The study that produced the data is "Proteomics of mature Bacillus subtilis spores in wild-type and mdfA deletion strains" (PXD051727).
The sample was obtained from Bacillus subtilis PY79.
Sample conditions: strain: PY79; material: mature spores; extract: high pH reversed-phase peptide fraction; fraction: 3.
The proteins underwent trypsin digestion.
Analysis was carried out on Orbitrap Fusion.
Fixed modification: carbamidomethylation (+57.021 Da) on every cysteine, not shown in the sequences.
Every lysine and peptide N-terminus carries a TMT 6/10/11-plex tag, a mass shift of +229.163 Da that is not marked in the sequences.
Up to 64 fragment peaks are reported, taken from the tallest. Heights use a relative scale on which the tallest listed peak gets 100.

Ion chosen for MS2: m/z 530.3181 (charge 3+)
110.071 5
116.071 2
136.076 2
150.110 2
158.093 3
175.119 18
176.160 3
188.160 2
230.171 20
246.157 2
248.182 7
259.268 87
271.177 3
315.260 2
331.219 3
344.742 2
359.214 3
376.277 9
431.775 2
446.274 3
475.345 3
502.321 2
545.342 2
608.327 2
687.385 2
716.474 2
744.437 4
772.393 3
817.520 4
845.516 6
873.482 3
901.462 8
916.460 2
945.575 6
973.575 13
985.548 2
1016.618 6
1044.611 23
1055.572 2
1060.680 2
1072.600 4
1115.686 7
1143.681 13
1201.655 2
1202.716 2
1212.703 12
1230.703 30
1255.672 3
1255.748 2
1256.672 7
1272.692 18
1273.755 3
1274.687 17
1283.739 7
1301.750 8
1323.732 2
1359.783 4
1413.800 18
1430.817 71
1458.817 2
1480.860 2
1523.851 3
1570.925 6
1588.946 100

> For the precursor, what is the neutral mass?
Using (m/z − 1.00728) × 3, the mass is 1587.932 Da.

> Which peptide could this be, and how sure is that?
1. EKEQAVSALR (99%)

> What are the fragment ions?
y1-17: 158.093
y1: 175.119
whole tag: 230.171
y2-17: 271.177
a1: 331.219
b1: 359.214
y4: 446.274
y5: 545.342
b2: 716.474
y7: 744.437
a3: 817.520
b3: 845.516
y8: 873.482
a4: 945.575
b4: 973.575
a5: 1016.618
b5: 1044.611
a6: 1115.686
b6: 1143.681
a7: 1202.716
b7-18: 1212.703
b7: 1230.703
a8: 1273.755
b8-18: 1283.739
b8: 1301.750
precursor: 1588.946

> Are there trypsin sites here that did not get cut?
1: after K2.

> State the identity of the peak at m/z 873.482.
Peak m/z 873.482 -> y8: the last 8 residues (EQAVSALR), charge 1+.